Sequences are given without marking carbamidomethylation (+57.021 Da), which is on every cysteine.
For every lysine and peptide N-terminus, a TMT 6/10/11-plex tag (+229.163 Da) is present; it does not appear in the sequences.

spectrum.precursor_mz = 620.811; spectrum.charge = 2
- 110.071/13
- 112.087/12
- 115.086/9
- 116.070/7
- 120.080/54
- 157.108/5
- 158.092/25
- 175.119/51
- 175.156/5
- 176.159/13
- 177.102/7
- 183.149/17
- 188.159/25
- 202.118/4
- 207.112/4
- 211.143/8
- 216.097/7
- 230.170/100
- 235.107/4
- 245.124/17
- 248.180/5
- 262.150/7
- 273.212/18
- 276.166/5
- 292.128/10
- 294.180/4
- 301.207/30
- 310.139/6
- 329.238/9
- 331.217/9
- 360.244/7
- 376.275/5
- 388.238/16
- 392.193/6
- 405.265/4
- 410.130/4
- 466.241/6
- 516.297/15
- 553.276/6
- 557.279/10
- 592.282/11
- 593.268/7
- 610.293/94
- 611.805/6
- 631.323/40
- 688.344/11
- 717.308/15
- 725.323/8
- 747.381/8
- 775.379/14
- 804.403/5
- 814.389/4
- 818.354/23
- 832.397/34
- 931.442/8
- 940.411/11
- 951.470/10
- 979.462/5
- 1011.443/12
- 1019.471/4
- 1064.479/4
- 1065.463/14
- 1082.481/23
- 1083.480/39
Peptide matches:
- ASQDGSGFSR: 0.99
Explained intensity: 68%
Bond coverage: 9 of 9
From protein: Zinc finger protein 318 (ZNF318, Q5VUA4)
Location: 500-509
Marked peaks:
ion	m/z
y_1	175.119
y_2	262.150
y_4	466.241
y_5	553.276
y_6	610.293
y_7	725.323
y_9	940.411
b_1	301.207
b_2	388.238
b_3	516.297
b_4	631.323
b_5	688.344
b_6	775.379
b_7	832.397
b_8	979.462
y_1-H2O	157.108
y_1-NH3	158.092
y_2-NH3	245.124
y_3-NH3	392.193
y_6-H2O	592.282
y_6-NH3	593.268
b_7-H2O	814.389
a_1	273.212
a_2	360.244
a_6	747.381
a_7	804.403
a_8	951.470
precursor-H2O++	611.805
int(FS-CO)	207.112
int(SQ)	216.097
int(FS)	235.107
int(SGF)	292.128
immonium R-NH3	112.087
immonium F	120.080
intact tag	230.170

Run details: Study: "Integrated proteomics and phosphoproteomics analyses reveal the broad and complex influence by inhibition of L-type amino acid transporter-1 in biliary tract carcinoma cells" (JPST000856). The biological material was derived from Homo sapiens. Sample conditions: strain: KKU-213; material: biliary tract cancer cells; extract: whole proteome. Digest: trypsin. For these measurements the instrument was Q Exactive.